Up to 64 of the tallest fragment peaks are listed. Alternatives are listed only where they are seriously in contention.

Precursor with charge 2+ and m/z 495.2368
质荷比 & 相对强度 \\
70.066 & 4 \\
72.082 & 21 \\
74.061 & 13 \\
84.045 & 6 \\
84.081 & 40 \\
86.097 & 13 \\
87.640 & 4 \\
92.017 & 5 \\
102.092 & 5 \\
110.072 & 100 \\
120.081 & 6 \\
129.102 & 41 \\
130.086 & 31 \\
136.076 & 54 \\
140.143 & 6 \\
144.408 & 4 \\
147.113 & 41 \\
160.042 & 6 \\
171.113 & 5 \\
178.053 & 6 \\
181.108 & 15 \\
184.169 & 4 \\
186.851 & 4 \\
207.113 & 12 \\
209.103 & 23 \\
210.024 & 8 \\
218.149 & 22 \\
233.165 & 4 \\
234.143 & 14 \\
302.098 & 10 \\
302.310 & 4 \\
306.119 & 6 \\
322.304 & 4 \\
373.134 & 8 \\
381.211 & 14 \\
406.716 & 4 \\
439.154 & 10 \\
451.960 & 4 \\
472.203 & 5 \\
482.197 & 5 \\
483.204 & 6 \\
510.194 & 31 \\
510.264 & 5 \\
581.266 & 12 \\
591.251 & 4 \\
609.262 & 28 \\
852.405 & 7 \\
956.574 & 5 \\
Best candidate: HADDAVYAK
Confidence: 99%
Other candidates: none close
Modified residues: none
Formula: C43H64N12O15
Calculated mass: 988.4614 Da
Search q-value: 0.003
Source protein: Glutamate-1-semialdehyde 2,1-aminomutase (hemL, A0QR33)
Species: Mycolicibacterium smegmatis
Observed mass: 988.459 Da
Order not fixed by the main ion series: none
Identified fragments: 147.113 y1; 218.149 y2; 381.211 y3; 852.405 y8; 209.103 b2; 439.154 b4; 510.194 b5; 609.262 b6; 129.102 y1-H2O; 130.086 y1-NH3; 306.119 b3-H2O; 591.251 b6-H2O; 181.108 a2; 482.197 a5; 581.266 a6; 171.113 AV internal; 302.098 ADD internal; 373.134 ADDA internal; 72.082 V immonium; 84.081 K-NH3 immonium; 110.072 H immonium; 136.076 Y immonium

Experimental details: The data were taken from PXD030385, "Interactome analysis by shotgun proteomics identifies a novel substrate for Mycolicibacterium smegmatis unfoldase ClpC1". The sample derives from Mycolicibacterium smegmatis MC2 155. Experimental condition: strain: MC2155; treatment: anti-FLAG co-immunoprecipitation. The enzyme used for digestion was trypsin. Instrument: Q Exactive.